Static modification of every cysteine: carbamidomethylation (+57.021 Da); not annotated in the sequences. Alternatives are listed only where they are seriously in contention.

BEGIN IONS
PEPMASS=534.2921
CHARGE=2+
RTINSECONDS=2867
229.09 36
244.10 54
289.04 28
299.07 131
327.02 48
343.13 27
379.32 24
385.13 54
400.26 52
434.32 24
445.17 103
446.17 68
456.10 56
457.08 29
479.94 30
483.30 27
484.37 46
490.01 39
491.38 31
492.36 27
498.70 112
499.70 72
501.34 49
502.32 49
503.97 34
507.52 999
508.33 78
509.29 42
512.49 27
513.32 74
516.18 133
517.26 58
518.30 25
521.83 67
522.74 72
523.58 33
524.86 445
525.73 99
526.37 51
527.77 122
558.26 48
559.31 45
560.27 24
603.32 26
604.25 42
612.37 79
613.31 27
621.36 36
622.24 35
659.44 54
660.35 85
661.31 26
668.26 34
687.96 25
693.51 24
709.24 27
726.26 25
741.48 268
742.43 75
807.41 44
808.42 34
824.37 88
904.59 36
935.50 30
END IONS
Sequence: YYEVLGVPK (0.99)
Calculated monoisotopic mass: 1066.5699 Da | Matched intensity: 30% | Bond coverage: 6 of 8
Matched peaks: 244.10 is y2, 299.07 is a2, 327.02 is b2, 343.13 is y3, 400.26 is y4, 456.10 is b3, 513.32 is y5, 524.86 is p-18(2+), 612.37 is y6, 613.31 is y6+i, 668.26 is b5, 741.48 is y7, 742.43 is y7+i, 824.37 is b7

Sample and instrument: The digest was prepared with trypsin. Which fragmentation method? CID. Fragment masses are of low resolution, good to about 0.5 m/z.